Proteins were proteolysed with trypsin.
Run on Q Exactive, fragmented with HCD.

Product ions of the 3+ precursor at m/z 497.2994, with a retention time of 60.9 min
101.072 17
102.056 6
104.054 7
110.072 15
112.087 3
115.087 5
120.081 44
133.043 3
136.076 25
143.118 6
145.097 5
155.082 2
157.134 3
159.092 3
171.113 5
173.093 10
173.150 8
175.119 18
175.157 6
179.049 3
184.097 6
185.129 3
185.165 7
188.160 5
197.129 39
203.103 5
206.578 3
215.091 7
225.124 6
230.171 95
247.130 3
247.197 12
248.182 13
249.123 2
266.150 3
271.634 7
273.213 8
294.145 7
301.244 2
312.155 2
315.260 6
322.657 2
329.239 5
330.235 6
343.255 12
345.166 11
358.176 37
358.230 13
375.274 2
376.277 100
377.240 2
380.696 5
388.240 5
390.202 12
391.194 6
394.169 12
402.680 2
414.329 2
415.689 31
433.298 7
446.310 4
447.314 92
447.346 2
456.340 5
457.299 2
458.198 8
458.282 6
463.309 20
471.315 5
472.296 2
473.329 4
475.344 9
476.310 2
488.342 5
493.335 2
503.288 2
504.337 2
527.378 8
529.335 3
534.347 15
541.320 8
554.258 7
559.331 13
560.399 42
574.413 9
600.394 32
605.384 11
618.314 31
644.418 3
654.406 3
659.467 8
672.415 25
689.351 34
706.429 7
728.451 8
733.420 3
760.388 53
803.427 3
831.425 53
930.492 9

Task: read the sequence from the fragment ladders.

Precursor m/z 497.2994 at 3+ works out to 1488.876 Da neutral mass.

y ladder, starting at 19.018 for water plus a proton, read from the C-terminus:
y1 376.277: +357.259 = K(+229.16)
y2 447.314: +71.037 = A
y3 560.399: +113.085 = L/I
y4 659.467: +99.068 = V
MH+ minus the last y ion: 830.42 = a gap, left open

b series | from N-terminus | start H+ (1.007):
b1 390.202: +389.195 = C(+57.02) with the terminal +229.16
b2 503.288: +113.086 = L/I
b3 618.314: +115.026 = D
b4 689.351: +71.037 = A
b5 760.388: +71.037 = A
b6 831.425: +71.037 = A
b7 930.492: +99.067 = V
Last b ion to MH+ minus water: 541.38 = a gap, left open

The peptide [TMT6plex]-C[Carbamidomethyl]LDAAAVLAK[TMT6plex] is the match, with a theoretical mass of 1488.874 Da. These steps cannot tell L from I.

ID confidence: confident
Annotation:
y1: 376.277
y2: 447.314
y3: 560.399
y4: 659.467
y4(2+): 330.235
b1: 390.202
b2: 503.288
b3: 618.314
b4: 689.351
b5: 760.388
b6: 831.425
b7: 930.492
a6: 803.427
Imm-C(cam): 133.043
tag ion: 230.171